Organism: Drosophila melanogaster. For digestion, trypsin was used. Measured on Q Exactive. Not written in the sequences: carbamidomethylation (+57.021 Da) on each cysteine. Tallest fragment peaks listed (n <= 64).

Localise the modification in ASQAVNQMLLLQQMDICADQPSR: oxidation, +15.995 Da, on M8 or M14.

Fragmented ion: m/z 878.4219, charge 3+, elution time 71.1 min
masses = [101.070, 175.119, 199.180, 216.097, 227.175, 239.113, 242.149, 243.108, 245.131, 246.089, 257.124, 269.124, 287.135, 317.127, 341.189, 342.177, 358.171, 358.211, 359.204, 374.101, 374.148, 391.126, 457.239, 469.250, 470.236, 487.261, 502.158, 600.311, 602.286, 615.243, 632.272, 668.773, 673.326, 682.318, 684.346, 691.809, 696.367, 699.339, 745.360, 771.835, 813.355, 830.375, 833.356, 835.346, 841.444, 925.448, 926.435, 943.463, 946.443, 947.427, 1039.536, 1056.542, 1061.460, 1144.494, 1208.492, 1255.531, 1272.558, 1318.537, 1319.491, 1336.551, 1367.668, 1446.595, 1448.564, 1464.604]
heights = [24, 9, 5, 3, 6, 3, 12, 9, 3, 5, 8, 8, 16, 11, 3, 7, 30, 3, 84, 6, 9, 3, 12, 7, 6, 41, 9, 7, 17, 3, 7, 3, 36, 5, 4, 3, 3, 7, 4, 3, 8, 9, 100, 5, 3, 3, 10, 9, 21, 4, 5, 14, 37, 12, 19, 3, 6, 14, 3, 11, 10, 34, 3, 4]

Site = M14; peptide = ASQAVNQMLLLQQM(ox)DICADQPSR. A fit to b10 at 1056.542, y10 at 1208.492 and y11 at 1336.551 is obtained with M14 and not with M8.

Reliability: firm
Ions assigned: y7 at 833.356, y3 at 359.204, y4 at 487.261, y9 at 1061.460, y6 at 673.326, y12-H2O at 1446.595, b4 at 358.171, Imm-Q at 101.070, y8 at 946.443, y10 at 1208.492, y5 at 602.286, b3 at 287.135, b10 at 1056.542, y11-H2O at 1318.537, int(LQ) at 242.149, y10-CH4SO at 1144.494, b5 at 457.239, y11 at 1336.551, b9-NH3 at 926.435, int(NQ) at 243.108, y1 at 175.119, b8 at 830.375, b9 at 943.463, int(NQM) at 374.148, b3-H2O at 269.124, b8-NH3 at 813.355, int(QQ) at 257.124, b7 at 699.339, y3-NH3 at 342.177, y4-H2O at 469.250, y11-CH4SO at 1272.558, int(LL) at 227.175, y4-NH3 at 470.236, b7-NH3 at 682.318, int(LL-CO) at 199.180, b10-NH3 at 1039.536, y12 at 1464.604, y3-H2O at 341.189, int(SQ) at 216.097, int(QM(ox)D) at 391.126, y11++ at 668.773, b9-H2O at 925.448, int(ML) at 245.131